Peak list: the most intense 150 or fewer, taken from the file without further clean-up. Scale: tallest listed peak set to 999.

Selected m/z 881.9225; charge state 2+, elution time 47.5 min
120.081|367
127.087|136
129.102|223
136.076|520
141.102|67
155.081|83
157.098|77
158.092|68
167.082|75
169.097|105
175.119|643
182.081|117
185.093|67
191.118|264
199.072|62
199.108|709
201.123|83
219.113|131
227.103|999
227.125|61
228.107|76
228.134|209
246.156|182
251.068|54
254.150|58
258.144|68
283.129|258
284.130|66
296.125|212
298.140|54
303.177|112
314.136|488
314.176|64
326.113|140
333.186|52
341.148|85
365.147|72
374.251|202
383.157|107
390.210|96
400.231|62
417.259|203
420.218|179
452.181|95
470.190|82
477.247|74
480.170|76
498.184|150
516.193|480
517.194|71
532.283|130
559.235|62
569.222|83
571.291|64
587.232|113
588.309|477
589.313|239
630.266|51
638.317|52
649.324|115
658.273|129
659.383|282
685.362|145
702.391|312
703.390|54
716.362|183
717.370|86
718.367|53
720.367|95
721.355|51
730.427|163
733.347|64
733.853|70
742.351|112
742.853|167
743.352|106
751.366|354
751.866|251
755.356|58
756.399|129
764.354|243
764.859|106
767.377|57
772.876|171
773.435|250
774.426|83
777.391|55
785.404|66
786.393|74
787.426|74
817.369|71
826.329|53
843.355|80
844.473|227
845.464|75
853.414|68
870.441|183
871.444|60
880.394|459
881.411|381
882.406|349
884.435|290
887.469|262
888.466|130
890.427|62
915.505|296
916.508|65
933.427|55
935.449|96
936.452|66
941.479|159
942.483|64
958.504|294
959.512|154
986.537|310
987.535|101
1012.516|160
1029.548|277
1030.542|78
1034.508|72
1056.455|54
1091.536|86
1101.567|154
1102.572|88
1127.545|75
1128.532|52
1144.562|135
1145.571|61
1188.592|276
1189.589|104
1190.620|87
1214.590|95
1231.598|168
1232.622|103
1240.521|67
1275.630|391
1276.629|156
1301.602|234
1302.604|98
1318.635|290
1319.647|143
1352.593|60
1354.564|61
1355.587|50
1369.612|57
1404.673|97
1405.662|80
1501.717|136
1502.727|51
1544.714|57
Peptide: FAPESSDAANAGLDK(+43.01)AR
P(correct): 90%
Formula: C73H115N23O28
Calculated monoisotopic mass: 1761.8282 Da
Error: +1.3 ppm
Matched intensity: 35%
Source protein: Cytochrome c peroxidase, mitochondrial (PTSG_03921, F2U795)
Species: Salpingoeca rosetta
Order taken from the database: F1-A2, P3-E4, G12-L13
Annotation: 175.12 (y1+); 246.16 (y2+); 417.26 (y3+); 532.28 (y4+); 702.39 (y6+); 773.44 (y7+); 887.47 (y8+); 958.50 (y9+); 1029.55 (y10+); 1144.56 (y11+); 1231.60 (y12+); 1318.64 (y13+); 1544.71 (y15+); 772.88 (y15++); 219.11 (b2+); 158.09 (y1-NH3+); 400.23 (y3-NH3+); 685.36 (y6-NH3+); 756.40 (y7-NH3+); 870.44 (y8-NH3+); 941.48 (y9-NH3+); 1012.52 (y10-NH3+); 1127.55 (y11-NH3+); 1214.59 (y12-NH3+); 1301.60 (y13-NH3+); 764.35 (y15-NH3++); 191.12 (a2+); 296.13 (int. PES-H2O); 298.14 (int. APE); 314.14 (int. PES); 516.19 (int. PESSD); 587.23 (int. PESSDA); 120.08 (F immonium); 517.19 (int. PESSD isotope); 703.39 (y6+ isotope); 764.86 (y15-NH3++ isotope); 871.44 (y8-NH3+ isotope); 888.47 (y8+ isotope); 942.48 (y9-NH3+ isotope); 959.51 (y9+ isotope); 1145.57 (y11+ isotope); 1302.60 (y13-NH3+ isotope); 1319.65 (y13+ isotope)

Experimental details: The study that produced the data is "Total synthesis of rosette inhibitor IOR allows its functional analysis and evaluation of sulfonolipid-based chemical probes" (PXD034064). Proteolysis: trypsin.